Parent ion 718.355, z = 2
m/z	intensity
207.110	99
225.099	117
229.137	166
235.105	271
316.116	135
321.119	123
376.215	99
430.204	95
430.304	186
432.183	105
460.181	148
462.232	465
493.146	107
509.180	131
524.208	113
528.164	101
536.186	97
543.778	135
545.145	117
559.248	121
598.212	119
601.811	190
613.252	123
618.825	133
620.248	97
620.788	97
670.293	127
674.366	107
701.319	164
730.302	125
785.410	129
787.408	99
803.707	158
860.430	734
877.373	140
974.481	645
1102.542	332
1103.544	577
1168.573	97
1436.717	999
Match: SFVQNGEDEAIVK
Estimated confidence: 99%
PTMs: none
Calculated monoisotopic mass: 1434.6991 Da
Explained intensity: 41%
From protein: PAS-family GGDEF/EAL protein (CCNA_00692, A0A0H3C5D0)
Location: 624-636
Observed mass: 1434.695 Da
Order taken from the database: S1-F2, G6-E7, A10-K13
Peak annotations:
207.110 → a(2)
235.105 → b(2)
316.116 → internal DEA
430.304 → y(4)
462.232 → b(4)
559.248 → b(5)-NH3
674.366 → y(6)
785.410 → y(7)-H2O
860.430 → y(8)
877.373 → b(8)
974.481 → y(9)
1102.542 → y(10)

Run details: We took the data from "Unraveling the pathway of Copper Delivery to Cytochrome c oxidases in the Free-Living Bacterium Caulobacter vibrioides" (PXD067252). The biological source of the sample is Caulobacter vibrioides NA1000. Experimental condition: strain: NA1000; material: whole cells. The digesting enzyme was trypsin. The spectra were recorded on timsTOF Pro.